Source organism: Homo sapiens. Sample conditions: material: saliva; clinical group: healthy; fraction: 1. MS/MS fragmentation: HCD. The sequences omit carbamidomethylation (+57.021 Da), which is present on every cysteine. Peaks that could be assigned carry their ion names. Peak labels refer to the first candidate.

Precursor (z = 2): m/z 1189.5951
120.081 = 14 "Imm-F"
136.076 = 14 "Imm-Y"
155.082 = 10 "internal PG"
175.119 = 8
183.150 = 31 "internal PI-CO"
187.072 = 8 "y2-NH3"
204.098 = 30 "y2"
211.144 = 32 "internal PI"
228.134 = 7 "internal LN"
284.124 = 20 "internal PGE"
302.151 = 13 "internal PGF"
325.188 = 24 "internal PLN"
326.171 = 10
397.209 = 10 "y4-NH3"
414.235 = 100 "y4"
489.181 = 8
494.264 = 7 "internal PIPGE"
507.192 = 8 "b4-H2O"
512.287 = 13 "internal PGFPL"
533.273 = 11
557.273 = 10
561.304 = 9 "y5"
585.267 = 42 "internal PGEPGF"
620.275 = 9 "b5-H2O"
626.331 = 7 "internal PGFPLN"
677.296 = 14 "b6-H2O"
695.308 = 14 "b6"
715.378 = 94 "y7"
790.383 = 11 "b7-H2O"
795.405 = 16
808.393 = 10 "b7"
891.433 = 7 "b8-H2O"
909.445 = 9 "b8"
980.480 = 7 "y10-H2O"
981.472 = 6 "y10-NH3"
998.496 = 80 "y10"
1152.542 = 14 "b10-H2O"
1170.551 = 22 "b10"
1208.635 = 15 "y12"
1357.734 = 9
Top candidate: EMYTLGITNFPIPGEPGFPLNA
Assignment confidence: 90%
Not ruled out: none found
Modified residues: none
Calculated monoisotopic mass: 2377.1664 Da
Mass error: +3.9 ppm
Share of listed intensity explained: 91%
Bond coverage: 9 of 21
Precursor neutral mass: 2377.176 Da